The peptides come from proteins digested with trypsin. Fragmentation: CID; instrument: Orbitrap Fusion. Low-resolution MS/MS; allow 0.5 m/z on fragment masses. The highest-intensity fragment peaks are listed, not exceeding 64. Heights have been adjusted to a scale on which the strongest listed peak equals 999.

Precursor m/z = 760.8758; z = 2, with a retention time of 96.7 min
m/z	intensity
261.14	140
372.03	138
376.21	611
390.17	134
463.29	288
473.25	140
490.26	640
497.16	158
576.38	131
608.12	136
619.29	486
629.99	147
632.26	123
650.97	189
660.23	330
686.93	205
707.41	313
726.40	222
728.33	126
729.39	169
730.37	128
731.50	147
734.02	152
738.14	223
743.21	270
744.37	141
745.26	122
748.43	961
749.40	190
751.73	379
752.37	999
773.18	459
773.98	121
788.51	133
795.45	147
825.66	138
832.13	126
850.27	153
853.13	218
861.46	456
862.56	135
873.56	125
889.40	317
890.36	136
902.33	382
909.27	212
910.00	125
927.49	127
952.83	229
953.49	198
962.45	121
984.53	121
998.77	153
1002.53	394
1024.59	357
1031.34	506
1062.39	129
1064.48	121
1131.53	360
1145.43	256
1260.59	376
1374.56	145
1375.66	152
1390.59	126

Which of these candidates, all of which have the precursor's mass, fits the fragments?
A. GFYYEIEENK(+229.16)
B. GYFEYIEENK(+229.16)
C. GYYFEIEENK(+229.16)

B, which is GYFEYIEENK(+229.16). Matched b and y ions: 10 for A, 13 for B and 11 for C.

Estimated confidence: almost certain, 99%
Peak identities: {"y1": 376.21, "y2-NH3": 473.25, "y2": 490.26, "b4": 497.16, "y3": 619.29, "a5": 632.26, "y8(2+)": 650.97, "b5": 660.23, "y4": 748.43, "y4 iso1": 749.40, "p-H2O(2+)": 751.73, "b6": 773.18, "y5": 861.46, "y5 iso1": 862.56, "b7": 902.33, "y6": 1024.59, "b8": 1031.34, "b9": 1145.43}